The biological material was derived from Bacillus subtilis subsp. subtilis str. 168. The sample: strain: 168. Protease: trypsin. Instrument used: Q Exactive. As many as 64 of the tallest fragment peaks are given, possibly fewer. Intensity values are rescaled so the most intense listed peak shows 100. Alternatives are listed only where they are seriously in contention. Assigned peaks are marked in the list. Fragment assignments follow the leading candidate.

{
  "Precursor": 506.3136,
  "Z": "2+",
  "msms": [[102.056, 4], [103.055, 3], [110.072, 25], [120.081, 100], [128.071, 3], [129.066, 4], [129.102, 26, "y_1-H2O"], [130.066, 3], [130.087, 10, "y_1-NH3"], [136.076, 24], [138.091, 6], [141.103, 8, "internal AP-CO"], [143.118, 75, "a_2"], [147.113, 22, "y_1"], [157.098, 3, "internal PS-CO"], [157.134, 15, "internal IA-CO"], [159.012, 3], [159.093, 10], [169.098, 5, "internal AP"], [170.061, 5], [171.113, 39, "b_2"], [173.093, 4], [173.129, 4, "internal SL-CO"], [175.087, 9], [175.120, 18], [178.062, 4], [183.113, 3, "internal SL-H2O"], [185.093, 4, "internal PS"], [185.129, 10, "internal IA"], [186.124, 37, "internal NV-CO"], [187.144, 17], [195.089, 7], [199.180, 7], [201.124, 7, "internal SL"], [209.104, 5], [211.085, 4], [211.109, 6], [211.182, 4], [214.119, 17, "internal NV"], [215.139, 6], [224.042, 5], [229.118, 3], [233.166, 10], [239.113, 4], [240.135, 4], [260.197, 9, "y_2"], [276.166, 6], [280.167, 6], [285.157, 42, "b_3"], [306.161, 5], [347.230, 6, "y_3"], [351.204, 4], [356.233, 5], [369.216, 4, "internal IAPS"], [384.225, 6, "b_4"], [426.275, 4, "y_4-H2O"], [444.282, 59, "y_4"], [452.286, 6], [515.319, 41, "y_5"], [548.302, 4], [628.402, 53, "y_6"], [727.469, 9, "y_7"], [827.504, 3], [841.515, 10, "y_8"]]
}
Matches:
1. GLNVIAPSLK, 99%
Precursor mass error: +0.2 ppm
Protein: Phospholipase YtpA (ytpA, O34705)
Residues: 132-141
Taxon: Bacillus subtilis
Order taken from the database: G1-L2